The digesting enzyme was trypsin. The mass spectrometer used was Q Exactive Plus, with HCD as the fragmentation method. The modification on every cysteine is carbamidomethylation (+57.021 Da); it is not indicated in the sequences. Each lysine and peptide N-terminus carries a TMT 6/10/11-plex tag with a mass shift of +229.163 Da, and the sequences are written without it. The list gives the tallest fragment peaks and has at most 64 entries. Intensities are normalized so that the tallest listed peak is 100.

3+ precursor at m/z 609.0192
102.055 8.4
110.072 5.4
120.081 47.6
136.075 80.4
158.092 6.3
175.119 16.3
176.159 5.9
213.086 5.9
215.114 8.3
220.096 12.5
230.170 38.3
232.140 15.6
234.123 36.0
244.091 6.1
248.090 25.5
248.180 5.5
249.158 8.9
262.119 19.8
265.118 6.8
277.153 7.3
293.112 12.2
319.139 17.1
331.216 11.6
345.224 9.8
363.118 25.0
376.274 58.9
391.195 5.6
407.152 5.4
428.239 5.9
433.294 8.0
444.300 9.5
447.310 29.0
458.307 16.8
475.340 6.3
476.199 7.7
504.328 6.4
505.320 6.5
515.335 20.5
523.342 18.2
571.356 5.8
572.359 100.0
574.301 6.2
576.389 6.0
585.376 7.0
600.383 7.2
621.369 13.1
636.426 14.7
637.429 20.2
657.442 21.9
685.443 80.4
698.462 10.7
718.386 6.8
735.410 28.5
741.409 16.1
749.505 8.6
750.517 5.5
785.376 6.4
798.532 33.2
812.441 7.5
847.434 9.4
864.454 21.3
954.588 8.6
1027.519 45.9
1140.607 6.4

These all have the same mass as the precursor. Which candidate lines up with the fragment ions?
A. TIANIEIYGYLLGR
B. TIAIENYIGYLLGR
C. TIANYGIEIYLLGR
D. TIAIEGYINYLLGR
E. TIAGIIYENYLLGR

E, namely TIAGIIYENYLLGR. Tally of matched b and y ions: 8 for A, 8 for B, 8 for C, 9 for D and 15 for E.

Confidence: 99%
Labelled peaks: 102.055 E immonium, 136.075 Y immonium, 158.092 y1-NH3, 175.119 y1, 215.114 y2-NH3, 230.170 intact tag, 232.140 y2, 244.091 int(EN), 249.158 int(IY-CO), 265.118 int(YE-CO), 277.153 int(IY), 293.112 int(YE), 331.216 b1, 345.224 y3, 391.195 int(NYL), 407.152 int(YEN), 444.300 b2, 458.307 y4, 515.335 b3, 572.359 b4, 621.369 y5, 685.443 b5, 718.386 y6-NH3, 735.410 y6, 798.532 b6, 847.434 y7-NH3, 864.454 y7, 1027.519 y8, 1140.607 y9